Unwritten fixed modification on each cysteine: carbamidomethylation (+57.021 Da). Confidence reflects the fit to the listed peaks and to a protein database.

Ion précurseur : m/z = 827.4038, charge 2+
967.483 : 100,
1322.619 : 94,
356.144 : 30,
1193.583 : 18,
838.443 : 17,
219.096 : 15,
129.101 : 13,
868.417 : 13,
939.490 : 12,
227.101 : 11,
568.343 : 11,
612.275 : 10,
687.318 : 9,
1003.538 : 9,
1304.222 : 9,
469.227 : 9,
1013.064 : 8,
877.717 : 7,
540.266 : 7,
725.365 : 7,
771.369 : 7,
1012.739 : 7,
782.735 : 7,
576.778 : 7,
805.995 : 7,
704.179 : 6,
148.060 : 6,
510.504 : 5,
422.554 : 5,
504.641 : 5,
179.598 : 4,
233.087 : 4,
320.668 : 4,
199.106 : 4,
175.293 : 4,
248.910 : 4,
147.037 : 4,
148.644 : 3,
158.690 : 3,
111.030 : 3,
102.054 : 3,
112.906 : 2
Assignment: VPHYDILEPEELAE, probability 0.99
Modifications: none
Calculated mass: 1652.7934 Da
Precursor error: -0.2 ppm
Explained intensity: 69%
Bond coverage: 8 of 13
Source protein: Protein mono-ADP-ribosyltransferase PARP10 (PARP10, Q53GL7)
Residues: 244-257
Annotated peaks:
- 148.060: y(1)
- 219.096: y(2)
- 687.318: y(6)
- 612.275: b(5)
- 725.365: b(6)
- 838.443: b(7)
- 967.483: b(8)
- 1193.583: b(10)
- 1322.619: b(11)
- 939.490: a(8)
- 199.106: int EP-CO
- 227.101: int EP
- 356.144: int EPE
- 469.227: int LEPE
- 540.266: int PEELA
- 102.054: imm. E

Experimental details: Conditions of this sample: organism: Homo sapiens infected with Mycobacterium bovis BCG; strain: THP-1; material: macrophage-like cells (PMA-differentiated); treatment: infection with BCG-GFP; extract: HLA class I-bound peptides (W6/32 immunoprecipitation); fraction: pooled odd HPLC fractions. Digestion enzyme: none used. Source instrument: Orbitrap Fusion Lumos.